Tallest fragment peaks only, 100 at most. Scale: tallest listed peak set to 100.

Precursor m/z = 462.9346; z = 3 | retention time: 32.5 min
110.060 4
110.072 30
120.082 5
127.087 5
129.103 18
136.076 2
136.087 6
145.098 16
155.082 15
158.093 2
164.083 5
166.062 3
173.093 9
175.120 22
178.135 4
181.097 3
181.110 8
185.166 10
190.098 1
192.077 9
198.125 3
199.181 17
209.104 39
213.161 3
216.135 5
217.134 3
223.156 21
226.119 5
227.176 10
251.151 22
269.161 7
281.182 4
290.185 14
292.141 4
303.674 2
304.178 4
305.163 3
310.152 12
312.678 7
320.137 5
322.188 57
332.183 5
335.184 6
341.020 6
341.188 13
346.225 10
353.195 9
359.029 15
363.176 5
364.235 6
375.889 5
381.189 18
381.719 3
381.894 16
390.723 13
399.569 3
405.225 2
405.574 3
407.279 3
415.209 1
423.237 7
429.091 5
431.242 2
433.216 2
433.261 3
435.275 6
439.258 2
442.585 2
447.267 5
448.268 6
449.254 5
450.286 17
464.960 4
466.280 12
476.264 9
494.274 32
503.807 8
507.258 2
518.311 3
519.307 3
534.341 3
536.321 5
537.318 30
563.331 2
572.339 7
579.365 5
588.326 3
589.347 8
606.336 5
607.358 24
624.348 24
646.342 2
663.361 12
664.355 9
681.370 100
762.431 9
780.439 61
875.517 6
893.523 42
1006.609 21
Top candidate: ATAHIIVGSSKFR
Confidence in the match: 99%
Formula: C62H103N19O17
Precursor mass error: +2.9 ppm
Explained intensity: 82%
Bond coverage: 12 of 12
Labelled peaks:
| m/z | ion |
|---|---|
| 175.120 | y1+ |
| 322.188 | y2+ |
| 450.286 | y3+ |
| 537.318 | y4+ |
| 269.161 | y4++ |
| 624.348 | y5+ |
| 312.678 | y5++ |
| 681.370 | y6+ |
| 341.188 | y6++ |
| 780.439 | y7+ |
| 390.723 | y7++ |
| 893.523 | y8+ |
| 447.267 | y8++ |
| 1006.609 | y9+ |
| 503.807 | y9++ |
| 572.339 | y10++ |
| 381.894 | y10+++ |
| 405.574 | y11+++ |
| 439.258 | y12+++ |
| 173.093 | b2+ |
| 381.189 | b4+ |
| 494.274 | b5+ |
| 607.358 | b6+ |
| 158.093 | y1-NH3+ |
| 304.178 | y2-H2O+ |
| 305.163 | y2-NH3+ |
| 433.261 | y3-NH3+ |
| 217.134 | y3-NH3++ |
| 519.307 | y4-H2O+ |
| 606.336 | y5-H2O+ |
| 303.674 | y5-H2O++ |
| 663.361 | y6-H2O+ |
| 332.183 | y6-H2O++ |
| 762.431 | y7-H2O+ |
| 381.719 | y7-H2O++ |
| 875.517 | y8-H2O+ |
| 563.331 | y10-H2O++ |
| 155.082 | b2-H2O+ |
| 226.119 | b3-H2O+ |
| 363.176 | b4-H2O+ |
| 476.264 | b5-H2O+ |
| 589.347 | b6-H2O+ |
| 145.098 | a2+ |
| 216.135 | a3+ |
| 353.195 | a4+ |
| 466.280 | a5+ |
| 579.365 | a6+ |
| 181.110 | int AH-CO |
| 185.166 | int IV-CO |
| 199.181 | int II-CO |
| 209.104 | int AH |
| 213.161 | int IV |
| 223.156 | int HI-CO |
| 227.176 | int II |
| 251.151 | int HI |
| 292.141 | int TAH-H2O |
| 310.152 | int TAH |
| 364.235 | int HII |
| 423.237 | int TAHI |
| 435.275 | int AHII |
| 110.072 | immonium H |
| 120.082 | immonium F |

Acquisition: The sample was prepared from Homo sapiens. Tandem mass spectra were obtained by HCD.